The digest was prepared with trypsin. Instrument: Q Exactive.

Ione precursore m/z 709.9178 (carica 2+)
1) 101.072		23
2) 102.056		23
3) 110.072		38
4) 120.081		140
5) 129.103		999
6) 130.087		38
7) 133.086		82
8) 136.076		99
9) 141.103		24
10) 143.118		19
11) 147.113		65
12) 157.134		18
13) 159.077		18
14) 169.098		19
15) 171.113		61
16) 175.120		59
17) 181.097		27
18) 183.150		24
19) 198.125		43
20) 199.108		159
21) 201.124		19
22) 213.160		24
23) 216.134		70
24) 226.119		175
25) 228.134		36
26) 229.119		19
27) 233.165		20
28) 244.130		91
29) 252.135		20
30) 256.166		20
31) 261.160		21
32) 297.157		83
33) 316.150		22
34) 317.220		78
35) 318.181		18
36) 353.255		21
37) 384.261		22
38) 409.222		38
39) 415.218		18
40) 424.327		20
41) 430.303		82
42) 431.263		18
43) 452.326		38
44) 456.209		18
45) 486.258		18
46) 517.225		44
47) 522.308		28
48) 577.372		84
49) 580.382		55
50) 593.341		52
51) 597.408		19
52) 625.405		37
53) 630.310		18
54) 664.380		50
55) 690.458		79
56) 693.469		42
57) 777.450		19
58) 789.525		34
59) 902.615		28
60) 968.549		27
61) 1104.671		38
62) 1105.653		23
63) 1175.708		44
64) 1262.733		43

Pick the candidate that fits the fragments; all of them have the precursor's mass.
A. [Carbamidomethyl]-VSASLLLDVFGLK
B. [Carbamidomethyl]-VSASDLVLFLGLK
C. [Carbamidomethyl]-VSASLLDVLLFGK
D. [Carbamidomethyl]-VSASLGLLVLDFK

Choice B ([Carbamidomethyl]-VSASDLVLFLGLK). Ion types: b and y; matched: 6 for A, 13 for B, 6 for C and 5 for D.

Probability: 90%
Peak annotations: y1 at 147.11; y3 at 317.22; y4 at 430.30; y5 at 577.37; y6 at 690.46; y7 at 789.53; y8 at 902.62; y10 at 1104.67; y11 at 1175.71; y12 at 1262.73; b2 at 244.13; b5 at 517.23; b6 at 630.31; y1-17 at 130.09; b2-18 at 226.12; b3-18 at 297.16; a1 at 129.10; a2 at 216.13; internal-LG-28 at 143.12; internal-SA at 159.08; internal-LG at 171.11; internal-DL-28 at 201.12; internal-LV at 213.16; internal-DL at 229.12; internal-LF-28 at 233.17; internal-LF at 261.16; internal-SDL at 316.15; internal-FLG at 318.18; internal-SDLV at 415.22; internal-LFLG at 431.26; immonium F at 120.08